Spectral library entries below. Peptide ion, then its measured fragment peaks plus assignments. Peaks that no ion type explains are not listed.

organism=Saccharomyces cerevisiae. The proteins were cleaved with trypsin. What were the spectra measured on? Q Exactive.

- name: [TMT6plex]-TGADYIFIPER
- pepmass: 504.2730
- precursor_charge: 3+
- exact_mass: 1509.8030
112.087 ... 5 R-NH3 immonium
120.081 ... 66 F immonium
136.076 ... 62 Y immonium
158.093 ... 7 y1-NH3
175.120 ... 43 y1
199.108 ... 5 PE-CO internal
201.111 ... 3 y3^2
227.103 ... 9 PE internal
230.171 ... 76 tag ion
287.136 ... 3 y2-NH3
304.163 ... 2 y2
331.219 ... 7 b1
383.205 ... 2 y3-H2O
384.189 ... 17 y3-NH3
388.240 ... 5 b2
401.216 ... 34 y3
431.284 ... 2 a3
459.278 ... 8 b3
497.274 ... 2 y4-NH3
514.299 ... 13 y4
574.305 ... 100 b4
661.369 ... 38 y5
709.374 ... 14 a5
737.369 ... 31 b5
774.452 ... 4 y6
822.459 ... 2 a6
850.449 ... 9 b6
//
ID confidence: 99%

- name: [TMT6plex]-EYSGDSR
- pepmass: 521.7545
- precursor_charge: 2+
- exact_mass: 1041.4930
112.087 ... 7 R-NH3 immonium
136.076 ... 9 Y immonium
157.109 ... 2 y1-H2O
158.093 ... 19 y1-NH3
175.072 ... 1 DS-CO internal
175.119 ... 34 y1
203.067 ... 1 DS internal
230.171 ... 30 tag ion
244.141 ... 3 y2-H2O
245.125 ... 10 y2-NH3
260.088 ... 1 SGD internal
262.151 ... 100 y2
331.219 ... 9 a1
359.213 ... 15 b1
360.151 ... 1 y3-NH3
423.152 ... 2 YSGD internal
494.283 ... 3 a2
581.317 ... 2 a3
591.299 ... 2 b3-H2O
609.310 ... 6 b3
666.330 ... 9 b4
684.296 ... 6 y6
763.352 ... 2 b5-H2O
781.357 ... 42 b5
//
ID confidence: 95%

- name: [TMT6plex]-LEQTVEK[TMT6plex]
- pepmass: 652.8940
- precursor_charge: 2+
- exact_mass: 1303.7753
230.171 ... 100 tag ion
315.260 ... 14 a1
343.255 ... 18 b1
376.277 ... 35 y1
444.302 ... 6 a2
472.298 ... 21 b2
505.320 ... 20 y2
572.363 ... 4 a3
586.377 ... 2 y3-H2O
600.356 ... 16 b3
604.388 ... 13 y3
643.892 ... 7 prec-H2O^2
644.385 ... 2 prec-NH3^2
673.411 ... 4 a4
683.395 ... 4 b4-H2O
701.404 ... 14 b4
705.436 ... 14 y4
772.480 ... 4 a5
782.466 ... 3 b5-H2O
800.472 ... 9 b5
815.491 ... 2 y5-H2O
816.472 ... 5 y5-NH3
833.494 ... 10 y5
901.525 ... 2 a6
929.516 ... 16 b6
944.528 ... 2 y6-H2O
962.539 ... 17 y6
//
ID confidence: 99%

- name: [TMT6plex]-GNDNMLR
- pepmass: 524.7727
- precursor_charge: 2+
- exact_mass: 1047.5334
112.087 ... 13 R-NH3 immonium
157.109 ... 4 y1-H2O
158.093 ... 20 y1-NH3
175.119 ... 92 y1
218.096 ... 3 NM-CO internal
230.078 ... 6 ND internal
230.171 ... 80 tag ion
246.091 ... 5 NM internal
259.198 ... 3 a1
271.177 ... 11 y2-NH3
287.192 ... 8 b1
288.204 ... 6 y2
344.120 ... 4 NDN internal
373.241 ... 3 a2
401.235 ... 11 b2
402.219 ... 3 y3-NH3
419.244 ... 9 y3
516.261 ... 76 b3
533.287 ... 54 y4
613.278 ... 6 b4-NH3
630.305 ... 100 b4
631.289 ... 5 y5-NH3
648.315 ... 5 y5
733.351 ... 34 a5
745.333 ... 4 y6-NH3
761.346 ... 33 b5
//
ID confidence: 99%

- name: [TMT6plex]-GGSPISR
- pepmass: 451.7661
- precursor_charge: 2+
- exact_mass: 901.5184
112.087 ... 15 R-NH3 immonium
157.098 ... 2 SP-CO internal
157.109 ... 2 y1-H2O
158.093 ... 22 y1-NH3
167.082 ... 1 SP-H2O internal
175.119 ... 63 y1
183.150 ... 14 PI-CO internal
185.092 ... 3 SP internal
201.124 ... 1 IS internal
211.145 ... 6 PI internal
224.104 ... 2 GSP-H2O internal
230.171 ... 23 tag ion
242.115 ... 1 GSP internal
244.141 ... 2 y2-H2O
245.125 ... 18 y2-NH3
259.198 ... 2 a1
262.152 ... 8 y2
280.166 ... 1 y5^2
287.192 ... 5 b1
298.177 ... 5 SPI internal
316.219 ... 3 a2
344.214 ... 6 b2
358.210 ... 2 y3-NH3
375.235 ... 1 y3
403.251 ... 14 a3
413.235 ... 14 b3-H2O
431.246 ... 100 b3
442.762 ... 16 prec-H2O^2
454.280 ... 1 y4-H2O
455.262 ... 11 y4-NH3
472.289 ... 9 y4
500.304 ... 2 a4
510.289 ... 3 b4-H2O
528.298 ... 4 b4
542.295 ... 2 y5-NH3
559.320 ... 2 y5
613.388 ... 31 a5
616.342 ... 6 y6
641.383 ... 25 b5
700.420 ... 6 a6
710.406 ... 3 b6-H2O
728.422 ... 7 b6
//
ID confidence: 99%